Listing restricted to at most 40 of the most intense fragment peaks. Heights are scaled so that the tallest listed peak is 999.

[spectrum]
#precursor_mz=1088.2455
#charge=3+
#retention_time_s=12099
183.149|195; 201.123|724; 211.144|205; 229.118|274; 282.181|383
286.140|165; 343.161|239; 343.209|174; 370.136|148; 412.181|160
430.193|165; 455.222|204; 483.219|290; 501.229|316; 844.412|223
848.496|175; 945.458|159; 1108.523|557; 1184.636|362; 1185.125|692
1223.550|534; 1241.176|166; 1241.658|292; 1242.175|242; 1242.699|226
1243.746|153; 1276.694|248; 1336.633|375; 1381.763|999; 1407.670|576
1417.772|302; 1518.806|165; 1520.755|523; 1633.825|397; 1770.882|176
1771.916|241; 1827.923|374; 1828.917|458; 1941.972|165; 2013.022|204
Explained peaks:
- internal PL-CO, 183.15
- a2, 201.12
- internal PL, 211.14
- b2, 229.12
- internal APL, 282.18
- b3, 286.14
- b4, 343.16
- y3, 343.21
- b5-H2O, 412.18
- b5, 430.19
- b6-H2O, 483.22
- b6, 501.23
- y8, 844.41
- y9, 945.46
- y10, 1108.52
- y23 2+, 1184.64
- y11, 1223.55
- y24 2+, 1241.18
- y25 2+, 1276.69
- y12, 1336.63
- y27 2+, 1381.76
- y13, 1407.67
- y14, 1520.76
- y15, 1633.83
- y16, 1770.88
- y17, 1827.92
- y17 isotope, 1828.92
Putative IDs:
1. DLGGSAPLAIGLSVALGHLLAIDYTGC(+57.02)GINPAR | near certain, 99%
Modified residues: carbamidomethylation on C27; Mass error: -1.0 ppm; Bonds covered: 19 of 32; Neutral mass: 3261.715 Da; Stretches of unproven order: D1-L2, P7-L8, G11-L16, G26-N30, P31-R33

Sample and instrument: The sample analysed here came from Mus musculus. Experimental condition: strain: conditionally immortalized mouse podocyte line; material: differentiated podocytes (cultured cells); treatment: dasatinib; dose: 2 µM; time: 1 h treatment; extract: phosphotyrosine immunoprecipitation, in-gel trypsin digest. Digested with trypsin. Recorded on Q Exactive.